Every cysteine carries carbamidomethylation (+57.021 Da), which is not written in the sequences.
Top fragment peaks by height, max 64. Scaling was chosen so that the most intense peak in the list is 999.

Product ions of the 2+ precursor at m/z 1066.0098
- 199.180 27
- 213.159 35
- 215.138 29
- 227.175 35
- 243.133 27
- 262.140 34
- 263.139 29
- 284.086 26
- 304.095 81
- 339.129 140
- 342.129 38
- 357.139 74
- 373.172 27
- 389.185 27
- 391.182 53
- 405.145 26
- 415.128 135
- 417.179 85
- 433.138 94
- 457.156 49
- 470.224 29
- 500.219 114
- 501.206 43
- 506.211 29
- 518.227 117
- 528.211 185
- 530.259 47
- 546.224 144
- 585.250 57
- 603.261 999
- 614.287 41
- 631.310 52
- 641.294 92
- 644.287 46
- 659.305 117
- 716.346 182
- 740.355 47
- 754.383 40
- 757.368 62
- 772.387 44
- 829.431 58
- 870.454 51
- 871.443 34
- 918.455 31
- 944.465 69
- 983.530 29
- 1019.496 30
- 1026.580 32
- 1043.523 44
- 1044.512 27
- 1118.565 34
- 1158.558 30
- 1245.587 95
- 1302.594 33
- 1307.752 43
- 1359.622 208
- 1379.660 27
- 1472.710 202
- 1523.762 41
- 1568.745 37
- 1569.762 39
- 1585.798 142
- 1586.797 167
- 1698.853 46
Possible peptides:
1. EN[Deamidated]GMIIINSDVDIIPDEDK (95%)
Elemental formula: C90H147N21O36S
Precursor error: +0.6 ppm
Explained intensity: 78%
Backbone bonds with an ion: 14 of 18
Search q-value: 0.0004
Protein: Ferredoxin oxidoreductase gamma subunit (forG2, O67231)
Protein positions: 96-114
Protein's organism: Aquifex aeolicus
Measured neutral mass: 2130.005 Da
Peak assignments:
* 603.261 = y(5)
* 1359.622 = y(12)
* 1472.710 = y(13)
* 528.211 = b(5)-H2O
* 716.346 = y(6)
* 1586.797 = y(14) iso1
* 546.224 = b(5)
* 1585.798 = y(14)
* 415.128 = b(4)-H2O
* 518.227 = a(5)
* 659.305 = b(6)
* 1245.587 = y(11)
* 433.138 = b(4)
* 641.294 = b(6)-H2O
* 417.179 = int. N[Deamidated]GMI
* 304.095 = int. N[Deamidated]GM
* 944.465 = y(8)
* 829.431 = y(7)
* 585.250 = y(5)-H2O
* 391.182 = y(3)
* 631.310 = a(6)
* 457.156 = int. PDED
* 1698.853 = y(15)
* 1043.523 = y(9)
* 772.387 = b(7)
* 614.287 = y(11)-H2O^2
* 754.383 = b(7)-H2O
* 1569.762 = y(14)-NH3 iso1
* 342.129 = int. PDE
* 1568.745 = y(14)-NH3
* 227.175 = int. II
* 262.140 = y(2)
* 1302.594 = b(12)
* 1158.558 = y(10)
* 506.211 = y(4)
* 373.172 = y(3)-H2O
* 199.180 = int. II-CO
* 284.086 = b(3)-H2O
* 405.145 = a(4)

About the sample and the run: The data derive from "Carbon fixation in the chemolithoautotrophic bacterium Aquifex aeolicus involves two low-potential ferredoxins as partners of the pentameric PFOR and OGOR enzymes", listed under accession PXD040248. The sample originates from Aquifex aeolicus. Sample conditions: strain: VF5; material: cells; medium: SME mineral medium with thiosulfate under H2/CO2; time: late exponential phase; extract: total protein extract (5% SDS), S-Trap digestion. Digestion of the proteins employed trypsin. Fragmentation: HCD; instrument: Q Exactive.